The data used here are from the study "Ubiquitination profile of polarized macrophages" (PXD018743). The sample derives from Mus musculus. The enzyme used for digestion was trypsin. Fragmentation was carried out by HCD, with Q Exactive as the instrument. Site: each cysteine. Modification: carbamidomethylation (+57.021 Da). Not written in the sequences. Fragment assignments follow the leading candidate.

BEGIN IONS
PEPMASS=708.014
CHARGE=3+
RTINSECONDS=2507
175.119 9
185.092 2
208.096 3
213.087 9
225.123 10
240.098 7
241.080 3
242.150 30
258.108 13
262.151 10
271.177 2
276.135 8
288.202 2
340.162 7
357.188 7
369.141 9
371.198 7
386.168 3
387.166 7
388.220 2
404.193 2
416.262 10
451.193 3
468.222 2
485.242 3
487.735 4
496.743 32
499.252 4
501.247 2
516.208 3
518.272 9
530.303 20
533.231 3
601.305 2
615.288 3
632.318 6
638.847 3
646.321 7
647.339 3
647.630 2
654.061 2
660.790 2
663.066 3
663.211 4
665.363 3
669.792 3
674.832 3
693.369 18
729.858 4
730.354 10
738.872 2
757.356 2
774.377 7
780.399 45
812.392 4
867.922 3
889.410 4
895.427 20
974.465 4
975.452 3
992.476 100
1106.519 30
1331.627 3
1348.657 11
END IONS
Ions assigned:
- 175.119: y1
- 185.092: int PD-CO
- 213.087: int PD
- 225.123: b2-NH3
- 240.098: int QE-H2O
- 242.150: b2
- 258.108: int QE
- 271.177: y2-NH3
- 276.135: int QF
- 288.202: y2
- 357.188: int K[GG]N
- 386.168: int QEQ
- 404.193: int QFQ
- 416.262: y4
- 487.735: y9-H2O 2+
- 496.743: y9 2+
- 499.252: b4
- 518.272: int FQK[GG]
- 530.303: y5
- 533.231: int QEQF
- 632.318: int FQK[GG]N
- 646.321: b5
- 674.832: y11 2+
- 693.369: y6
- 729.858: y12-H2O 2+
- 730.354: y12-NH3 2+
- 757.356: b6-NH3
- 774.377: b6
- 780.399: y7
- 812.392: y13 2+
- 867.922: y14-NH3 2+
- 895.427: y8
- 974.465: b16 2+
- 975.452: y9-NH3
- 992.476: y9
- 1106.519: y10
- 1331.627: y11-NH3
- 1348.657: y11
Top candidate: IQEQFQK[GG]NPDSYNGAIR
ID confidence: 99%
PTMs: a diglycine remnant of ubiquitin on K7; Formula: C91H140N28O31; Calculated monoisotopic mass: 2121.0239 Da; Explained intensity: 83%; Cleavages seen: 13 of 16; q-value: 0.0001; Protein: NudC domain-containing protein 3 (Nudcd3, Q8R1N4); Taxon: Mus musculus; Residues the ladder does not order: I1-Q2, E3-Q4, G14-A15